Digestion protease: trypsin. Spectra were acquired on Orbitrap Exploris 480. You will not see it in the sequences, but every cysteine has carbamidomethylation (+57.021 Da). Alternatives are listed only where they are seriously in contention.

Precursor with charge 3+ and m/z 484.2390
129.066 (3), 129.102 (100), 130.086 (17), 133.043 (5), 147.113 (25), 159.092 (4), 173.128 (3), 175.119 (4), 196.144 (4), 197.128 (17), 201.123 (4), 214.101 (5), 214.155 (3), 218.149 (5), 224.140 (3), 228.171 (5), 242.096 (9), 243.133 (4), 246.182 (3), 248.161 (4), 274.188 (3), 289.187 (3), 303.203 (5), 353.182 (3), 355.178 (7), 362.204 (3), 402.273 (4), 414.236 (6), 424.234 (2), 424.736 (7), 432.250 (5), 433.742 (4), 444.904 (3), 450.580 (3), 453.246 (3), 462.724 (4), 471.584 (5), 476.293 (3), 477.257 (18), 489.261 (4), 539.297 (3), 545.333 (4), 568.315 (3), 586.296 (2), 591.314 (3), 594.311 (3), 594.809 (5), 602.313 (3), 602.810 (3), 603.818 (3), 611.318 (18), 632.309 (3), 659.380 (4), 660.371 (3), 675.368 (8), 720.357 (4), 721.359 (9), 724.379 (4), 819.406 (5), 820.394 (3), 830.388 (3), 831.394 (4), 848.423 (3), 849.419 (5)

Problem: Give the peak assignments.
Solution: 147.113: y1 +K | 246.182: y2 +V | 303.203: y3 +G | 432.250: y4 +E | 545.333: y5 +I | 659.380: y6 +N | 819.406: y7 +C | 228.171: b2 +KV | 414.236: b4 +DA | 632.309: b6 +AM[+15.9949] | 129.102: y1-H2O | 130.086: y1-NH3 | 568.315: b6-CH4SO | 133.043: Imm-C(cam)

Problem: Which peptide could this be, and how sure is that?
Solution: KVDAAM[+15.9949]CNIEGVK - 0.99

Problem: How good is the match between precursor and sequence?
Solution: From the calculated m/z, 484.2391, an error of -0.3 ppm follows.

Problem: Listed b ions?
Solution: b2, b4 and b6.

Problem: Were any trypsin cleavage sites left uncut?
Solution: 1 (after K1).